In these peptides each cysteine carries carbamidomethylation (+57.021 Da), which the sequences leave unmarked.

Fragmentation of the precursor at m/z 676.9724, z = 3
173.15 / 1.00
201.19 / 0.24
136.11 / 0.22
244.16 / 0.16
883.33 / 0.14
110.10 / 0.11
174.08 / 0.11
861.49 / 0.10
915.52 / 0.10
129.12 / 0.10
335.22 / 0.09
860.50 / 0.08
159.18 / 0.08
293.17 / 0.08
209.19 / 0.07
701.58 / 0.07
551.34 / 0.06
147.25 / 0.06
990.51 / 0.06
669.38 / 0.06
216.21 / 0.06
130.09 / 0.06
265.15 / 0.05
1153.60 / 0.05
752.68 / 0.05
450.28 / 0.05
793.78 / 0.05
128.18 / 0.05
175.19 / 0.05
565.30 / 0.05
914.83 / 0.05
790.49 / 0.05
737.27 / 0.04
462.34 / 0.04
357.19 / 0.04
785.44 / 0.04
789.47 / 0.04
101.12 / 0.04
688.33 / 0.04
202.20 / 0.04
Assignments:
147.25 → y1
335.22 → y3
450.28 → y4
551.34 → y5
688.33 → y6
701.58 → y11++
914.83 → y15++
201.19 → b2
790.49 → b13++
129.12 → y1-H2O
173.15 → a2
110.10 → imm H
159.18 → imm W
Call: TVGWIAHWNEM[Oxidation]HTDGMK
Assignment confidence: 80%
Other possibilities: TVGWIAHWNEM[Oxidation]HSEGMK, 20%
More than one sequence is compatible with the scan.
Precursor neutral mass: 2027.895 Da

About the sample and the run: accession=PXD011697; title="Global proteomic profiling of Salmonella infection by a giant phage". Protein cleavage by trypsin. Acquired on Orbitrap Fusion Lumos. Expect fragment mass errors of up to 0.5 m/z.